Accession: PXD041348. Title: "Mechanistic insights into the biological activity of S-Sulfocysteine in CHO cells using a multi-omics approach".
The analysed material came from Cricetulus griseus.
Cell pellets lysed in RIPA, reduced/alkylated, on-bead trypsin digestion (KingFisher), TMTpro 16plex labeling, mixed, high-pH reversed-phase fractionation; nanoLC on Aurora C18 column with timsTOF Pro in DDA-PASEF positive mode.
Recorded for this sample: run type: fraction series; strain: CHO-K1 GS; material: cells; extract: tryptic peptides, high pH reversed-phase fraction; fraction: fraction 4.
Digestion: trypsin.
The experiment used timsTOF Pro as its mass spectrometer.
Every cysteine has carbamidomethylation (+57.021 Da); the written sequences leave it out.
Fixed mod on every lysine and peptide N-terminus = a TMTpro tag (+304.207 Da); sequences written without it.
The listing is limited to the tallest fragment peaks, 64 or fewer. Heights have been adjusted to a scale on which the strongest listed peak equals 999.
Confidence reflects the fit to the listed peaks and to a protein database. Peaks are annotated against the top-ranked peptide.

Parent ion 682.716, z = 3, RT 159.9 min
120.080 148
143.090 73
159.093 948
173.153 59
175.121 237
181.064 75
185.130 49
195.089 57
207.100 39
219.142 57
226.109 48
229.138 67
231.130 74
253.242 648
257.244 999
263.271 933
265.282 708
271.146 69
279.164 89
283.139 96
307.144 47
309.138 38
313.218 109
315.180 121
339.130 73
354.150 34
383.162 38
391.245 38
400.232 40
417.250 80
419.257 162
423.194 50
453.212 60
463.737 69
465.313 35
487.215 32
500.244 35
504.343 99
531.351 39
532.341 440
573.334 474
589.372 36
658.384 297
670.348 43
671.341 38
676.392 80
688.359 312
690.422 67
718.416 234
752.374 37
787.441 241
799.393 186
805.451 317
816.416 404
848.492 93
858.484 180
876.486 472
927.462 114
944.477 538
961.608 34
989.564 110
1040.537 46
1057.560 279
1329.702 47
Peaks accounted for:
  159.09 immonium W
  944.48 y8
  573.33 y5
  876.49 b5
  532.34 b2
  816.42 y7
  805.45 b4
  688.36 y6
  1057.56 y9
  787.44 b4-H2O
  175.12 y1
  718.42 b3
  799.39 y7-NH3
  858.48 b5-H2O
  419.26 b1
  927.46 y8-NH3
  989.56 b6
  504.34 a2
  848.49 a5
  417.25 y3
  463.74 y8-H2O 2+
  690.42 a3
  185.13 internal AI
  1040.54 y9-NH3
  670.35 y6-H2O
  671.34 y6-NH3
Proposed sequence: NLWSAILQQDGVLER - secure, 99%
PTMs: only the fixed ones
Chemical formula: C85[13C]7H149N23[15N]2O27
Theoretical neutral mass: 2045.1230 Da
Intensity explained: 53%
Bonds covered: 12 of 14
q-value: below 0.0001
Source protein: Peroxisomal acyl-coenzyme A oxidase 3 (Acox3, A0A9J7EZI5)